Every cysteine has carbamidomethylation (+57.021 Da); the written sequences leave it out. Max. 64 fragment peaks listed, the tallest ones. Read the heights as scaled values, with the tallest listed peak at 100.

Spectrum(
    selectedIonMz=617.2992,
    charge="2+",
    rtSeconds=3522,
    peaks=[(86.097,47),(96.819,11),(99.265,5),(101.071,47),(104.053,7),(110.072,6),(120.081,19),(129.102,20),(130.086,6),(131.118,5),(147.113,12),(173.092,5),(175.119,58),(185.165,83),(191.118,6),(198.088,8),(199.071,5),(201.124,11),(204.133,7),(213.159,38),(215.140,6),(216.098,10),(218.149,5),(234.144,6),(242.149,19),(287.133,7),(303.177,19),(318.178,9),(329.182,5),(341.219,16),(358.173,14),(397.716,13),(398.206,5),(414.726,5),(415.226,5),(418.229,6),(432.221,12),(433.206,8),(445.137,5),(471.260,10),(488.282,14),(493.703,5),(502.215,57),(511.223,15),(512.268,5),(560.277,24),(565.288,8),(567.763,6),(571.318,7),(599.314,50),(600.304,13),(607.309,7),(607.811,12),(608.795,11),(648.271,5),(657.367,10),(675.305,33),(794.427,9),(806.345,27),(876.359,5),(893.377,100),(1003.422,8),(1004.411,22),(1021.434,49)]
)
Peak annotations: y1 +R = 175.119; y2 +Q = 303.177; y3 +E = 432.221; y4 +Q = 560.277; y5 +D = 675.305; y6 +M = 806.345; y7 +S = 893.377; y8 +Q = 1021.434; y8(2+) = 511.223; y9(2+) +L = 567.763; b2 +VL = 213.159; b3 +Q = 341.219; y7-NH3 = 876.359; y8-H2O = 1003.422; y8-NH3 = 1004.411; y8-H2O(2+) = 502.215; a2 = 185.165; QS-H2O internal = 198.088; QS internal = 216.098; LQ internal = 242.149; LQS internal = 329.182; immonium L/I = 86.097; immonium Q = 101.071; immonium M = 104.053
First choice: VLQSMDQEQR, probability 99%
Modified residues: none
Molecular formula: C49H84N16O19S
Share of listed intensity explained: 65%
Bond coverage: 9 of 9
Observed mass: 1232.584 Da

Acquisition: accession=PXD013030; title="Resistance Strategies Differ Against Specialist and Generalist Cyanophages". Recorded for this sample: organism: Synechococcus; treatment: uninfected. For digestion, trypsin was used. The instrument was Q Exactive, and the fragmentation method was HCD.